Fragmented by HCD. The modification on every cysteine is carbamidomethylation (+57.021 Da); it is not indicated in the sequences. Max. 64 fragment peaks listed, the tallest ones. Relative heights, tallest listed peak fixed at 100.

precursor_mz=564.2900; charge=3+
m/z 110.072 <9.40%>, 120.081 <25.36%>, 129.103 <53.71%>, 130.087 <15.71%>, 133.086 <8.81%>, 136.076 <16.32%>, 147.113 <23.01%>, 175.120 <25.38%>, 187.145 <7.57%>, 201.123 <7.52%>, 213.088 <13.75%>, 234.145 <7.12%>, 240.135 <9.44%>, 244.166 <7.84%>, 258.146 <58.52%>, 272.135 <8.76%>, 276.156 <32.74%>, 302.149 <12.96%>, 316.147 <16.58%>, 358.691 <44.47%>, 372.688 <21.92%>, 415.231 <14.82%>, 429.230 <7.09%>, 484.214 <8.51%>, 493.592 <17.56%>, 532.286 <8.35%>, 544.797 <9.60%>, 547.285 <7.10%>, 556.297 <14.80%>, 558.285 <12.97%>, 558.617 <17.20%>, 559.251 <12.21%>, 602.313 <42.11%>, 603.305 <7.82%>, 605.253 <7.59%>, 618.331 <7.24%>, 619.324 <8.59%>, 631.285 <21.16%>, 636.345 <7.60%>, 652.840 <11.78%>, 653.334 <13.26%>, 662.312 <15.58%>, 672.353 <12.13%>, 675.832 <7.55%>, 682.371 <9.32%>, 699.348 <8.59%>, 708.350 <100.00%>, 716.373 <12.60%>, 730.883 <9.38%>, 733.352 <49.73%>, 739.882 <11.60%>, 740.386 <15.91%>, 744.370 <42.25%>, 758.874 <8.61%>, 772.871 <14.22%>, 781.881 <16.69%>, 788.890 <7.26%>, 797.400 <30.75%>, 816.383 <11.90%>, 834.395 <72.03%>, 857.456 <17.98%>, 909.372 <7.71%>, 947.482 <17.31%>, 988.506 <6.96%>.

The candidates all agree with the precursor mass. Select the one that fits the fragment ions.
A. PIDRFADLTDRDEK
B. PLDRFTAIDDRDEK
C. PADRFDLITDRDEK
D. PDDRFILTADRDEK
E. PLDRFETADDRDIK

Best fit: D
The counts of b and y ions that match are 7 for A, 7 for B, 7 for C, 20 for D and 3 for E.

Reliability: confident, 99%
Peak assignments:
y1: 147.113
y2: 276.156
y4: 547.285
y5: 662.312
y6: 733.352
y7: 834.395
y8: 947.482
y11^2+: 682.371
y12^2+: 739.882
y12^3+: 493.592
y13^2+: 797.400
b2: 213.088
b4: 484.214
b5: 631.285
b5^2+: 316.147
b6: 744.370
b6^2+: 372.688
b7: 857.456
b7^2+: 429.230
b12^2+: 708.350
b13^2+: 772.871
y1-18: 129.103
y1-17: 130.087
y2-18: 258.146
y7-18: 816.383
y12-18^2+: 730.883
y13-17^2+: 788.890
b12-18^2+: 699.348
a6: 716.373
p-18^3+: 558.285
int DR: 272.135
int DRFI: 532.286
Imm-F: 120.081
p-18^3+ iso1: 558.617
y12^2+ iso1: 740.386